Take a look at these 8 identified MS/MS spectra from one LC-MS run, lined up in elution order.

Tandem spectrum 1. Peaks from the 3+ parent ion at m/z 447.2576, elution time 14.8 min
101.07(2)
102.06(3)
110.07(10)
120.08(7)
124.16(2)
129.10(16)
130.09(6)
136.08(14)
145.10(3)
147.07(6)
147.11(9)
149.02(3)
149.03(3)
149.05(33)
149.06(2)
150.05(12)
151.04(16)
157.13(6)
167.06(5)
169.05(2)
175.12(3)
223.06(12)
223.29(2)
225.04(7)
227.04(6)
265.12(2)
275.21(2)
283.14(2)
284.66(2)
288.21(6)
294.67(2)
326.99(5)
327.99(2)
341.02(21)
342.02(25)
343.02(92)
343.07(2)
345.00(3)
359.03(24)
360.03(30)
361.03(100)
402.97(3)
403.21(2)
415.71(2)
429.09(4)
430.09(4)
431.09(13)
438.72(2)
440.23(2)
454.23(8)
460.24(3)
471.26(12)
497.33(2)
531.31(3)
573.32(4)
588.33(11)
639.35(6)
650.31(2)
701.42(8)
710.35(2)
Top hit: KLDNPAIGPMRK
Match confidence: fairly high
Annotated peaks: 129.10 y1-H2O, 130.09 y1-NH3, 147.11 y1, 284.66 b5^2, 294.67 y5^2, 454.23 b4-NH3, 471.26 b4, 531.31 y4, 588.33 y5, 639.35 b6, 701.42 y6

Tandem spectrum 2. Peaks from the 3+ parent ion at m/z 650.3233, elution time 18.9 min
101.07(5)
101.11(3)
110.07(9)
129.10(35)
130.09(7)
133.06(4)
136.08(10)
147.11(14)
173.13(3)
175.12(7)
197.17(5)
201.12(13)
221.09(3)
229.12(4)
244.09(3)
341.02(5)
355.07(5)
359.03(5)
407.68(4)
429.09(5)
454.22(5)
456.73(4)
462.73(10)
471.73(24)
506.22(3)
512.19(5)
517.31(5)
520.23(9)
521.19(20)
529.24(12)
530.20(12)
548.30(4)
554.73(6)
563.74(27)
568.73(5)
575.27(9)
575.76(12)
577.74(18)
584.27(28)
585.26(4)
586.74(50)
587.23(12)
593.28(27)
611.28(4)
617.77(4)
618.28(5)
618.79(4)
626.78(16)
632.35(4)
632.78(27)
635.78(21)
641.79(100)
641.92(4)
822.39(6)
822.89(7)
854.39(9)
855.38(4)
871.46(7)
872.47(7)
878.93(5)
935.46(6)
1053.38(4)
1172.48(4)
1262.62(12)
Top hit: KILDEDHYGM[Oxidation]VDVKDR
Match confidence: fairly high
Annotated peaks: 101.11 a1, 110.07 immonium H, 136.08 immonium Y, 175.12 y1, 517.31 y4, 632.35 y5, 822.39 y14-CH4SO^2, 822.89 y14-CH4SO^2 iso1, 854.39 y14^2, 878.93 b15-H2O^2, 935.46 y8

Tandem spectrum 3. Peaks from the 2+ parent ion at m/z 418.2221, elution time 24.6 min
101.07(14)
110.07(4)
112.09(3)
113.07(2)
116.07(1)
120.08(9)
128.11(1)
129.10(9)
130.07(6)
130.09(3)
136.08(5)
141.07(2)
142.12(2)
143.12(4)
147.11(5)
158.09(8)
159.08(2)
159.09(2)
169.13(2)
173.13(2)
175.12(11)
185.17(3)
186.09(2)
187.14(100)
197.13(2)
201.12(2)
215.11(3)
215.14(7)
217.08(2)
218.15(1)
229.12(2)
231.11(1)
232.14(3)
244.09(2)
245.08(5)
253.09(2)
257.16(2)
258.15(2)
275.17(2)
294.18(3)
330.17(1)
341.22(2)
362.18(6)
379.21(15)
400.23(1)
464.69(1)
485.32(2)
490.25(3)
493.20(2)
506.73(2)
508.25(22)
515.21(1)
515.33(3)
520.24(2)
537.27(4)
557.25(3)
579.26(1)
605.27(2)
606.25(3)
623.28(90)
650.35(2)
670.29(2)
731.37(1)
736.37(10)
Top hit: NALNEFK
Match confidence: fairly high
Annotated peaks: 120.08 immonium F, 129.10 y1-H2O, 130.09 y1-NH3, 147.11 y1, 158.09 a2, 186.09 b2, 294.18 y2, 520.24 y4-NH3, 537.27 y4, 650.35 y5
Looks chimeric with: TLDEFGR/2 at m/z 419.21, with 175.12 y1, 215.14 b2, 232.14 y2, 330.17 b3, 379.21 y3, 508.25 y4, 623.28 y5, 736.37 y6

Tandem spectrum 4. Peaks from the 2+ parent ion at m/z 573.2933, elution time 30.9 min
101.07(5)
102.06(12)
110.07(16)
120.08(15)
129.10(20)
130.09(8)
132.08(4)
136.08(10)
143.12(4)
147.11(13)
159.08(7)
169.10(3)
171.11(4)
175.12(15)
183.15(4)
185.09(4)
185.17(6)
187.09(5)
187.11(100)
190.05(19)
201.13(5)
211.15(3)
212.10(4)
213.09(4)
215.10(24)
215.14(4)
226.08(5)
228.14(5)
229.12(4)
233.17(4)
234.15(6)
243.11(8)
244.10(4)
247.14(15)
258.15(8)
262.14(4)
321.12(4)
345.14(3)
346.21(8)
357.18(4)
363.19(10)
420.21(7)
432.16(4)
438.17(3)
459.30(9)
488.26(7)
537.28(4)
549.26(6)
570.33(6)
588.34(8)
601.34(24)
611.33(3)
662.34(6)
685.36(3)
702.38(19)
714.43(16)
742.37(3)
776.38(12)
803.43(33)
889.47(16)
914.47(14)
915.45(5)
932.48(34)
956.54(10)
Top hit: [Acetyl]-M[Oxidation]NQILNAQR
Match confidence: fairly high
Annotated peaks: 101.07 immonium Q, 175.12 y1, 190.05 b1, 432.16 b3, 488.26 y4, 601.34 y5, 714.43 y6, 956.54 y8

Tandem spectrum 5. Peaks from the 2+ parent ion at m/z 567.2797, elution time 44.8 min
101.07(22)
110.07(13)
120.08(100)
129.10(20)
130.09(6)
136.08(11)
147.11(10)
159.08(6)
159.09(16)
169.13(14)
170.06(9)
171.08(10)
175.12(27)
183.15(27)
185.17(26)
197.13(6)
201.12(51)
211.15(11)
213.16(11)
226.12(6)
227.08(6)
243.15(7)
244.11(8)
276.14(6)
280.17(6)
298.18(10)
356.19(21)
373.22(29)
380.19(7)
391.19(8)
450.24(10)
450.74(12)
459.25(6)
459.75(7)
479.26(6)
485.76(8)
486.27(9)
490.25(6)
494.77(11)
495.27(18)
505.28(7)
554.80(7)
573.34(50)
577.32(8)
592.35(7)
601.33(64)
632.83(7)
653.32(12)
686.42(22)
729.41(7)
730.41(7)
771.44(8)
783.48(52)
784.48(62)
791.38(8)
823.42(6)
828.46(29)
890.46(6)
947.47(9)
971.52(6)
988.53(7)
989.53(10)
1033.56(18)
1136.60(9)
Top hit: WGVTDLDEAK
Match confidence: fairly high
Annotated peaks: 129.10 y1-H2O, 130.09 y1-NH3, 147.11 y1, 159.09 immonium W, 201.12 y2-NH3, 244.11 b2, 791.38 y7, 890.46 y8, 947.47 y9

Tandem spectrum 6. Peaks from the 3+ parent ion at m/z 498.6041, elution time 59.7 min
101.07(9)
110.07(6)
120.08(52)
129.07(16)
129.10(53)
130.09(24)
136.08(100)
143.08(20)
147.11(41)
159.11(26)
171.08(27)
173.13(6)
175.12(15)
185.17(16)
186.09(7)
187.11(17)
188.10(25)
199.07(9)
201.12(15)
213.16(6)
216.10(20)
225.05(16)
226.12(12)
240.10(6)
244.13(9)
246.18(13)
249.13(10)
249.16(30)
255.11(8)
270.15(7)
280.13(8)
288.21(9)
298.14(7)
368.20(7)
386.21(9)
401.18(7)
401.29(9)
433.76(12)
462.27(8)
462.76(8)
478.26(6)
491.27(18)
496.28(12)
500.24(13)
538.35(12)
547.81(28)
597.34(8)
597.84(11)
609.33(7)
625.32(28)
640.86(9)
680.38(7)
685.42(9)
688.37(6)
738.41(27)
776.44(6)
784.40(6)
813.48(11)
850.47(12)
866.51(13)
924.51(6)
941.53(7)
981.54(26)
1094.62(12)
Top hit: YLFEQQFHILR
Match confidence: high
Annotated peaks: 101.07 immonium Q, 110.07 immonium H, 120.08 immonium F, 136.08 immonium Y, 175.12 y1, 249.16 a2, 288.21 y2, 401.29 y3, 462.76 y7-NH3^2, 538.35 y4, 609.33 y9^2, 685.42 y5, 813.48 y6, 924.51 y7-NH3, 941.53 y7

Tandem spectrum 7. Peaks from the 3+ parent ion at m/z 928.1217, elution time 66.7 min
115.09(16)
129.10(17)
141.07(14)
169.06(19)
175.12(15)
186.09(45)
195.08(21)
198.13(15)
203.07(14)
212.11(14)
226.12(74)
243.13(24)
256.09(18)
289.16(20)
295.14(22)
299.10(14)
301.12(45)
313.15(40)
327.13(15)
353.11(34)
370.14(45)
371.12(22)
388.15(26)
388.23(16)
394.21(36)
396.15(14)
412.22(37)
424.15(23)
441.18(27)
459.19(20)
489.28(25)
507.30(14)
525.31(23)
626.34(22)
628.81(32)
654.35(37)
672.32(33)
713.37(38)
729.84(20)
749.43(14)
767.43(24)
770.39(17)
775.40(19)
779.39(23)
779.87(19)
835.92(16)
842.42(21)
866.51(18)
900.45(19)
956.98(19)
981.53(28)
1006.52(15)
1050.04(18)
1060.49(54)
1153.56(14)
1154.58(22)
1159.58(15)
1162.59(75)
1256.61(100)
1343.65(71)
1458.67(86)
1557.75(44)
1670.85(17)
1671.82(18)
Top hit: ANDSAPQSVLELVDSPVMSESHTVNR
Match confidence: high
Annotated peaks: 169.06 b2-NH3, 175.12 y1, 186.09 b2, 198.13 int PQ-CO, 203.07 int DS, 226.12 int PQ, 243.13 int LE, 289.16 y2, 295.14 int PQS-H2O, 301.12 b3, 313.15 int PQS, 370.14 b4-H2O, 371.12 b4-NH3, 388.15 b4, 388.23 y3, 412.22 int PQSV, 441.18 b5-H2O, 459.19 b5, 489.28 y4, 525.31 int PQSVL, 626.34 y5, 628.81 y11^2, 654.35 int PQSVLE, 672.32 y12^2, 713.37 y6, 729.84 y13^2, 779.39 y14^2, 835.92 y15^2, 842.42 y7, 900.45 y16^2, 956.98 y17^2, 1006.52 y18^2, 1050.04 y19^2, 1060.49 y9, 1162.59 y21^2, 1256.61 y11, 1343.65 y12, 1458.67 y13, 1557.75 y14, 1670.85 y15

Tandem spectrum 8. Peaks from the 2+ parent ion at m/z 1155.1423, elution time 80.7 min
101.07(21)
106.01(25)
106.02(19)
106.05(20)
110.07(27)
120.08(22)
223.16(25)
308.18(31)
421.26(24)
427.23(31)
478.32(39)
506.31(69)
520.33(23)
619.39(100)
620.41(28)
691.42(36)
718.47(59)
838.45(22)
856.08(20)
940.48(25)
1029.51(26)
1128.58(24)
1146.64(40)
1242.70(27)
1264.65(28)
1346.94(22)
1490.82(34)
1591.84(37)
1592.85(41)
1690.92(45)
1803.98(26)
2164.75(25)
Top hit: VVGLHIVGDSSAEILQGFGVAIK
Match confidence: fairly high
Annotated peaks: 101.07 immonium Q, 110.07 immonium H, 120.08 immonium F, 421.26 int GLHI, 478.32 a5, 506.31 b5, 619.39 b6, 691.42 y7, 718.47 b7, 838.45 b17^2, 940.48 b19^2, 1146.64 parent-NH3^2, 1264.65 b13, 1490.82 b15, 1591.84 y16, 1592.85 y16 iso1, 1690.92 y17, 1803.98 y18

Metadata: Material from Saccharomyces cerevisiae was analysed. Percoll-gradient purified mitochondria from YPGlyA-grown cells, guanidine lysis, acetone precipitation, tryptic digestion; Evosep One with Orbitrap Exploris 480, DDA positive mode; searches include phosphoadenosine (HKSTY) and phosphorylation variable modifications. Recorded for this sample: material: mitochondria; genotype: fmp40 deletion; method: Orbitrap Exploris 480, DDA positive mode. enzyme=trypsin. Precursor fragmentation: HCD.